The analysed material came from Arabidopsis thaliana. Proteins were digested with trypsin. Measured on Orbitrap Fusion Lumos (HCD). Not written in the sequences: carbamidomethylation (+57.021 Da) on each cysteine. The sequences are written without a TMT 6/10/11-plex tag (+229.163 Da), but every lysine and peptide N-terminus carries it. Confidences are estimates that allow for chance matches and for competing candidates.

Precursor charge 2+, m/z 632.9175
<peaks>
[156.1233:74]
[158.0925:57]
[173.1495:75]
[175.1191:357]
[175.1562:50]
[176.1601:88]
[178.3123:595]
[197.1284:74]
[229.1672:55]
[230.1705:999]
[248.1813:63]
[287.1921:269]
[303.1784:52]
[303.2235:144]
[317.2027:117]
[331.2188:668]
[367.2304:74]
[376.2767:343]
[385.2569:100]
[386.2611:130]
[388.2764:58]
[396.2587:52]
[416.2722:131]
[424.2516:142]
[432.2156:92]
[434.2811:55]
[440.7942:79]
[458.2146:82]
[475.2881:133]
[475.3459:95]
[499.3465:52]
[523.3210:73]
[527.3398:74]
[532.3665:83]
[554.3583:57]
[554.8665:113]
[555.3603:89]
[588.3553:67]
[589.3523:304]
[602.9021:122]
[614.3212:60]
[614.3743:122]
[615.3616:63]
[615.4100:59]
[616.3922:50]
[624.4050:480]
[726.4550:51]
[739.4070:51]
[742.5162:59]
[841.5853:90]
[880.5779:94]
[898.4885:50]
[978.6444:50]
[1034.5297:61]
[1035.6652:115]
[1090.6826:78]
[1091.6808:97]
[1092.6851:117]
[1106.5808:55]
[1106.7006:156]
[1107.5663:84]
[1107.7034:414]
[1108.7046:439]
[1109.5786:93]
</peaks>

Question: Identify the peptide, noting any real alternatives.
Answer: GHVKPIR
Certainty: 0.95

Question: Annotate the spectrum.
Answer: y1-17 158.0925, y1 175.1191, cleaved tag 230.1705, b1 287.1921, y3 385.2569, a2 396.2587, b2 424.2516, b4^2 440.7942, b3 523.3210, precursor-17^2 624.4050, y4 742.5162, y5 841.5853, b4 880.5779, y6 978.6444

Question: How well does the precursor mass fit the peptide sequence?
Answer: m/z (calc) = 632.9163; error = +1.8 ppm.

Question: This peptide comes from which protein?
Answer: Small ribosomal subunit protein eS26x (RPS26C, Q9LYK9), residues 16 to 22; number of other genes with the same peptide: 2.

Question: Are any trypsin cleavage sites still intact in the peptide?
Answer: The peptide contains none.